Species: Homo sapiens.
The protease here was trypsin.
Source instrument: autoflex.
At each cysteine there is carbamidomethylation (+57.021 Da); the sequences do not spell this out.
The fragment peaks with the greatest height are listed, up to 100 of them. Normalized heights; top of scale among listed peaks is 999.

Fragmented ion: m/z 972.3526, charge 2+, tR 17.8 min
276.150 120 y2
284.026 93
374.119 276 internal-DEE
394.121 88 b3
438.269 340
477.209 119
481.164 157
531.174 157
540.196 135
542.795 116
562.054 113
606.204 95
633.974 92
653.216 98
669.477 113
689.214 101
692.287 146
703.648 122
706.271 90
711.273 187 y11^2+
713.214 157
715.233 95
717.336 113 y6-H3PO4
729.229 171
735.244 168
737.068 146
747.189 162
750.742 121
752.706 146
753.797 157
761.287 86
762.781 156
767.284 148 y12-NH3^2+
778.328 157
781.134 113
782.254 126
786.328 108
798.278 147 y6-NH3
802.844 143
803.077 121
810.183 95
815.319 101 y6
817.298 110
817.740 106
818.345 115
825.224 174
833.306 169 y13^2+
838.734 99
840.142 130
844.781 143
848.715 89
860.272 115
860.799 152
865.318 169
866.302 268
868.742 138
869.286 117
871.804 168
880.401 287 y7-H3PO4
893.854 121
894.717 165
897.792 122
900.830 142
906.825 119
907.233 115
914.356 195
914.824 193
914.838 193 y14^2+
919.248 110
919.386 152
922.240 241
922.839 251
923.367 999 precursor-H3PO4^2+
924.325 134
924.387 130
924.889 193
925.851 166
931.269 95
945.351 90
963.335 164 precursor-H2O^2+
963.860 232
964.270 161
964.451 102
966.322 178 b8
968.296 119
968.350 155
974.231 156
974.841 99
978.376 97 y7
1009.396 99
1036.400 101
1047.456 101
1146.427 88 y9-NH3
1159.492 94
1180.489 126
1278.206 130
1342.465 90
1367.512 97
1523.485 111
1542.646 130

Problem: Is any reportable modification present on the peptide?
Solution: Yes (phosphorylation on S11).

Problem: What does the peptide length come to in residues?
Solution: 15 residues in total.

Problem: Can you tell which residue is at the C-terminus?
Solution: K (lysine).

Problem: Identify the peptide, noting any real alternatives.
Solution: DYDEEEQGYDS(ph)EKEK
Estimated confidence: almost certain

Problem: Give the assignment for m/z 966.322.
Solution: The peak at m/z 966.322 is assigned to b8, which represents the first 8 residues (DYDEEEQG), charge 1+.